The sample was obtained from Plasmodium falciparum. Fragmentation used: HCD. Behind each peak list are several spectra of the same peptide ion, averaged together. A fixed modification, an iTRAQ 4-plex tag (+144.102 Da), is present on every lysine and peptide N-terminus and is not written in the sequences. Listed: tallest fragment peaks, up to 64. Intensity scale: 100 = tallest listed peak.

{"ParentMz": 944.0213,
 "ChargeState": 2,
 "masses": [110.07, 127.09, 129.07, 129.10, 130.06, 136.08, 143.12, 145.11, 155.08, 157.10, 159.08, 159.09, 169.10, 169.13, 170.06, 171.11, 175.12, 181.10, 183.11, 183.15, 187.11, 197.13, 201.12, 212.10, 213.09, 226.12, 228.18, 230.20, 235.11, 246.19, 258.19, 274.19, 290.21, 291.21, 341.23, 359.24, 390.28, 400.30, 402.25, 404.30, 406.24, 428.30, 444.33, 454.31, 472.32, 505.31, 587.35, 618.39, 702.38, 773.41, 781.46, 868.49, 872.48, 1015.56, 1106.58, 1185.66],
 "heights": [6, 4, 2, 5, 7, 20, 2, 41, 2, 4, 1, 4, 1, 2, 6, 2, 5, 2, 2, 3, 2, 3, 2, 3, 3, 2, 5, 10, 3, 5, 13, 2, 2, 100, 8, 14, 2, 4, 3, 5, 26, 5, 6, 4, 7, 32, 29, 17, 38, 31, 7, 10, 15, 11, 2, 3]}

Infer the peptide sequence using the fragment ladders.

The precursor m/z of 944.0213 at charge 2+ translates to a neutral mass of 1886.028 Da.

The y ladder begins at 19.018 (water plus a proton) and is read from the C-terminus:
y1 291.21: +272.19 = K(+144.10)
y2 406.24: +115.03 = D
y3 505.31: +99.07 = V
y4 618.39: +113.08 = L/I
y5 781.46: +163.07 = Y
y6 868.49: +87.03 = S
y7 1015.56: +147.07 = F
y9 1185.66: +170.10 = tentatively A + V, or G + L/I, order unknown
Last y ion to whole peptide (MH+): 701.38 = a gap of unknown composition

b ions read from the N-terminal end; the starting point is a proton (1.007):
b1 258.19: +257.18 = L/I with the terminal +144.10
b2 359.24: +101.05 = T
b3 472.32: +113.08 = L/I
b4 587.35: +115.03 = D
b5 702.38: +115.03 = D
b6 773.41: +71.03 = A
b7 872.48: +99.07 = V
b9 1106.58: +234.10 = tentatively A + Y, or F + S, or H + P, order unknown

Peptide match ITIDDAVFSYIVDK; calc. mass 1886.028 Da. Note that the steps do not separate L from I.

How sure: 99%
Fragment assignments:
291.21 → y1
145.11 → cleaved tag
702.38 → b5
505.31 → y3
773.41 → b6
587.35 → b4
406.24 → y2
136.08 → imm Y
618.39 → y4
872.48 → b7
359.24 → b2
258.19 → b1
1015.56 → y7
868.49 → y6
230.20 → a1
341.23 → b2-18
472.32 → b3
781.46 → y5
444.33 → a3
454.31 → b3-18
235.11 → int(FS)
1185.66 → y9
274.19 → y1-17
171.11 → int(AV)
1106.58 → b9
143.12 → int(AV-28)